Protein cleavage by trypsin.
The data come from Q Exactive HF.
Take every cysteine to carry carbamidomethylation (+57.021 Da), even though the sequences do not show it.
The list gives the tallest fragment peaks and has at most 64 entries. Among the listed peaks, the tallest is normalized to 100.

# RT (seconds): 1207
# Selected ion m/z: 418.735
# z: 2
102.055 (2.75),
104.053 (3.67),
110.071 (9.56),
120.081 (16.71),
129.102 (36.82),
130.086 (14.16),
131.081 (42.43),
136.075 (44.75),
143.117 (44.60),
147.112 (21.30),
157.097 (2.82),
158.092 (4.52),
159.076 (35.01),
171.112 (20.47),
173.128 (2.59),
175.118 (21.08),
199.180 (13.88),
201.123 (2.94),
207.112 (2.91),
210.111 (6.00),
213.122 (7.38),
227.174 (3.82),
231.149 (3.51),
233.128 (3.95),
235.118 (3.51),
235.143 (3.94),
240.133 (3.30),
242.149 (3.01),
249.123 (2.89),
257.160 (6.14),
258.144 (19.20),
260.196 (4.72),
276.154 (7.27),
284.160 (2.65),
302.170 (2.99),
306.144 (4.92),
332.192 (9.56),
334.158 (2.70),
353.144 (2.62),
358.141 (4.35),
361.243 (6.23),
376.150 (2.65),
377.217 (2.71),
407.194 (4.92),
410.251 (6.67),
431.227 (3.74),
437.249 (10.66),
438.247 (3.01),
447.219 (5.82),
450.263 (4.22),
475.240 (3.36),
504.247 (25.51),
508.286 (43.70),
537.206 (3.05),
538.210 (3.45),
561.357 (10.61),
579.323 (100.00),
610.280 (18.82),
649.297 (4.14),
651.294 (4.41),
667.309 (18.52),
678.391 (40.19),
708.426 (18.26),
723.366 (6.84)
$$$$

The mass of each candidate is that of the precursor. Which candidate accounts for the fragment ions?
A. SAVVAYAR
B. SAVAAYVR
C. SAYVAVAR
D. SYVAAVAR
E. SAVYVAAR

B, SAVAAYVR. b and y ions that find a matching peak: 5 for A, 7 for B, 3 for C, 1 for D and 5 for E.

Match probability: 99%
Assigned peaks: 131.081: a2; 136.075: immonium Y; 143.117: int(AV-CO); 158.092: y1-NH3; 159.076: b2; 171.112: int(AV); 175.118: y1; 240.133: b3-H2O; 242.149: int(AVA); 257.160: y2-NH3; 258.144: b3; 306.144: int(AAY); 437.249: y3; 508.286: y4; 579.323: y5; 678.391: y6